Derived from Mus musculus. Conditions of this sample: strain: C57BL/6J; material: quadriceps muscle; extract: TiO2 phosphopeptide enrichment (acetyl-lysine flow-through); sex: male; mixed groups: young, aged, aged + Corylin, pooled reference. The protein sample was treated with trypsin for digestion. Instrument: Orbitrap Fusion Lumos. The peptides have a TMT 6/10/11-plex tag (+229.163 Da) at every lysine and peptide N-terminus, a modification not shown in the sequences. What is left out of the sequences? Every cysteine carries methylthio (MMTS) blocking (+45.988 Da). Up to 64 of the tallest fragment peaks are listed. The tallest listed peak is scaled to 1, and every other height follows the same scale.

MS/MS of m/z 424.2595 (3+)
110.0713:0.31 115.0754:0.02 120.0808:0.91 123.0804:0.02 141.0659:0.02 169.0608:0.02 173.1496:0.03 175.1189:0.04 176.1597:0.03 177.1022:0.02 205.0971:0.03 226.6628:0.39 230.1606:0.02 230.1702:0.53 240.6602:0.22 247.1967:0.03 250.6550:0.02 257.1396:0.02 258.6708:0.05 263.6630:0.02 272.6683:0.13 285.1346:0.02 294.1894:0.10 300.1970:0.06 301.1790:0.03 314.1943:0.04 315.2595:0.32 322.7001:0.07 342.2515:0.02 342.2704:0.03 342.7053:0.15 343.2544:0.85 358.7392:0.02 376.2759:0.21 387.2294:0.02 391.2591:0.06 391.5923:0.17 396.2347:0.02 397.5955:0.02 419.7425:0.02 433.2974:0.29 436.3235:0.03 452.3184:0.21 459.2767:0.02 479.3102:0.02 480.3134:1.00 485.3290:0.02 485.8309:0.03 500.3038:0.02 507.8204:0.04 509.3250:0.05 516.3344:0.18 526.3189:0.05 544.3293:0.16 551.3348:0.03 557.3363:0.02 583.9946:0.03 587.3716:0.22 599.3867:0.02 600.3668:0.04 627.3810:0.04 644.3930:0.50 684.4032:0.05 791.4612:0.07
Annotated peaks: 110.0713 -> imm H, 120.0808 -> imm F, 141.0659 -> int(T[-18.0106]G), 177.1022 -> int(FG-CO), 205.0971 -> int(FG), 230.1702 -> cleaved tag, 240.6602 -> b2 2+, 257.1396 -> int(HF-CO), 258.6708 -> y3 2+, 285.1346 -> int(HF), 294.1894 -> y4 2+, 314.1943 -> b3 2+, 315.2595 -> a1, 322.7001 -> y5 2+, 342.7053 -> b4 2+, 343.2544 -> b1, 376.2759 -> y1, 387.2294 -> y6-H2O 2+, 396.2347 -> y6 2+, 419.7425 -> b6 2+, 433.2974 -> y2, 452.3184 -> a2, 480.3134 -> b2, 516.3344 -> y3, 587.3716 -> y4, 599.3867 -> a3, 627.3810 -> b3, 644.3930 -> y5, 684.4032 -> b4, 791.4612 -> y6
Proposed peptides:
1) IHFGAT[-18.0106]GK | 0.90
Mods: dehydration on T6; Chemical formula: C54[13C]8H97N13[15N]2O13; Precursor error: -2.6 ppm; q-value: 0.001; Precursor neutral mass: 1269.757 Da; Order not shown by the fragments: none